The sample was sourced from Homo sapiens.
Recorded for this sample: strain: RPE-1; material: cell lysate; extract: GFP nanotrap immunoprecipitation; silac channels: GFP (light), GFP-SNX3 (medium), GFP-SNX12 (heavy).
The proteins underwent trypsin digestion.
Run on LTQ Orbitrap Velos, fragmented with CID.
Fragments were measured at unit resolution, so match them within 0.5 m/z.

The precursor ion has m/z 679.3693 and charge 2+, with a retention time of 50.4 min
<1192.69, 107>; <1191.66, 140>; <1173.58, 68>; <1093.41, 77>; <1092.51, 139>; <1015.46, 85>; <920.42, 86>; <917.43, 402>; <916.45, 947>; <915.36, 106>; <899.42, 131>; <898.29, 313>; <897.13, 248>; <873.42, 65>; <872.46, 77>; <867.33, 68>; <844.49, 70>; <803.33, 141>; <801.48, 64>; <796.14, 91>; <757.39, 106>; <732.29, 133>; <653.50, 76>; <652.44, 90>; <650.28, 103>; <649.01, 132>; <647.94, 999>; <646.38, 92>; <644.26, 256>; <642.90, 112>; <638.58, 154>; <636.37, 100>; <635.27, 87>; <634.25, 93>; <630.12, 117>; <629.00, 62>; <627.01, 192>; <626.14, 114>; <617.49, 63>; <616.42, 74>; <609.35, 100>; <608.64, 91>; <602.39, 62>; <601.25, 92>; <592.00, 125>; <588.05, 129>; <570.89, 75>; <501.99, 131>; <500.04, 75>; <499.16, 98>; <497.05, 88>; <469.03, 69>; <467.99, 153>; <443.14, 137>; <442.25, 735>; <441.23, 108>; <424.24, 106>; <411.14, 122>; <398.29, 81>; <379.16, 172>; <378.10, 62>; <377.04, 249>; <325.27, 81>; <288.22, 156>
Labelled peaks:
* 442.25 = y(4)
* 757.39 = y(7)
* 379.16 = y(7)++
* 920.42 = y(8)
* 1092.51 = y(10)
* 1191.66 = y(11)
* 601.25 = b(5)
* 801.48 = b(7)
* 916.45 = b(8)
* 1015.46 = b(9)
* 325.27 = y(3)-H2O
* 424.24 = y(4)-H2O
* 443.14 = y(4) 13C
* 917.43 = b(8) 13C
* 1093.41 = y(10) 13C
* 1192.69 = y(11) 13C
Possible peptides:
* R[+10.0083]VTAYTVDVTGR[+10.0083] (prob. 99%)
PTMs: a heavy SILAC label on R1 and a heavy SILAC label on R12
Formula: C45[13C]12H96N10[15N]8O19
Theoretical neutral mass: 1356.7265 Da
Share of listed intensity explained: 35%
Bonds covered: 7 of 11
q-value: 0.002
Protein: Neuroblast differentiation-associated protein AHNAK (AHNAK, Q09666)
Species: Homo sapiens
Neutral mass: 1356.724 Da